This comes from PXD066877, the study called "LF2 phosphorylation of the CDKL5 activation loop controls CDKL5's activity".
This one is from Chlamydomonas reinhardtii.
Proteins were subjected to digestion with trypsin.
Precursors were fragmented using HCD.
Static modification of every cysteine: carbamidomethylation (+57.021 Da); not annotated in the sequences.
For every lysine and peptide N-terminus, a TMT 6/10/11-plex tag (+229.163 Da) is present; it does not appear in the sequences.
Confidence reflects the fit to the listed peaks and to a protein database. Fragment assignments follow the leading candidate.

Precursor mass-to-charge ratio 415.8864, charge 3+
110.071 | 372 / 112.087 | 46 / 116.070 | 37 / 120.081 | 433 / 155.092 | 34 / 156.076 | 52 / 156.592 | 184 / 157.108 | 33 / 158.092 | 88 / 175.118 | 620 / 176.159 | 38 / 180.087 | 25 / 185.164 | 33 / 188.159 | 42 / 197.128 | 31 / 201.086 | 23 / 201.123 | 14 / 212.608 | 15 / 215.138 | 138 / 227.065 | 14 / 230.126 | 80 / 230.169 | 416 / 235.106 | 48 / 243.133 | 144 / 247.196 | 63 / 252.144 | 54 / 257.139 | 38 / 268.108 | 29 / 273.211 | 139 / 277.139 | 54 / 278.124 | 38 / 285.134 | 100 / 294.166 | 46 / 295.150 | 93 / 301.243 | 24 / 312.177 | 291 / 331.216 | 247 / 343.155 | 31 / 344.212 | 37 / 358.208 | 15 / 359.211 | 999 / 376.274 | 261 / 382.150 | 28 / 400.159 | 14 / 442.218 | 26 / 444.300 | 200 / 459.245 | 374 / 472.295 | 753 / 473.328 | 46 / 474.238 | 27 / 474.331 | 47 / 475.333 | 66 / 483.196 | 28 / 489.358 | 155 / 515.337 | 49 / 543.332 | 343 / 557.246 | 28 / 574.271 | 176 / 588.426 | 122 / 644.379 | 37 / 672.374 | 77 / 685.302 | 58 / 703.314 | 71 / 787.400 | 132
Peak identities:
175.118 → y1
312.177 → y2
156.592 → y2++
459.245 → y3
230.126 → y3++
574.271 → y4
703.314 → y5
359.211 → b1
472.295 → b2
543.332 → b3
672.374 → b4
787.400 → b5
157.108 → y1-H2O
158.092 → y1-NH3
294.166 → y2-H2O
295.150 → y2-NH3
442.218 → y3-NH3
557.246 → y4-NH3
685.302 → y5-H2O
343.155 → y5-H2O++
331.216 → a1
444.300 → a2
515.337 → a3
644.379 → a4
201.086 → internal-AE
257.139 → internal-FH-CO
285.134 → internal-FH
400.159 → internal-DFH
110.071 → imm H
112.087 → imm R-NH3
120.081 → imm F
230.169 → whole tag
Possible peptides:
  ELAEDFHR	99%
Modifications: only the fixed ones
Molecular formula: C52[13C]4H85N14[15N]O17
Theoretical neutral mass: 1244.6352 Da
Precursor mass error: +1.7 ppm
Matched intensity: 77%
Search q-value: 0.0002
Protein match: ubiquitinyl hydrolase 1 (CHLRE_07g336200v5, A0A2K3DKA3)
Organism: Chlamydomonas reinhardtii
Precursor neutral mass: 1244.637 Da